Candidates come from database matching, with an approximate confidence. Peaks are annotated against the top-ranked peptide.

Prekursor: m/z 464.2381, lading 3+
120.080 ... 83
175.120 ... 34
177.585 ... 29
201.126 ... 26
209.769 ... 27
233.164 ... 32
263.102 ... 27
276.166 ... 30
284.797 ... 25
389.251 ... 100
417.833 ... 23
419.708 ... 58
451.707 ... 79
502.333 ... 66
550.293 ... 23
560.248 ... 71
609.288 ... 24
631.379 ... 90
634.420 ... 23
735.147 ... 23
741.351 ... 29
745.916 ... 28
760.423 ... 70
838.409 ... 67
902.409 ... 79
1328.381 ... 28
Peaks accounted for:
m/z 175.120: y1 +R
m/z 276.166: y2 +T
m/z 389.251: y3 +I
m/z 502.333: y4 +L
m/z 631.379: y5 +E
m/z 760.423: y6 +E
m/z 560.248: b5
m/z 550.293: y10-H2O²⁺
Ranked matches: {"LC[Carbamidomethyl]SQAAEELITR": "98%"}
Intensity explained: 40%
Bonds covered: 7 of 11
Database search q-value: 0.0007

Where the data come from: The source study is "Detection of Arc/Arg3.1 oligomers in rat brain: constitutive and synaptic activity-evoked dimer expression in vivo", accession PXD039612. This sample is of Rattus norvegicus origin. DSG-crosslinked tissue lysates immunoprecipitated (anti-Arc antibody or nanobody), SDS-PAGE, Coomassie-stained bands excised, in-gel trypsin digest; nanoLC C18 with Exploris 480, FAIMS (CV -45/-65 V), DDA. Protease used: trypsin. The measurements used Orbitrap Exploris 480 as the mass spectrometer and HCD for fragmentation.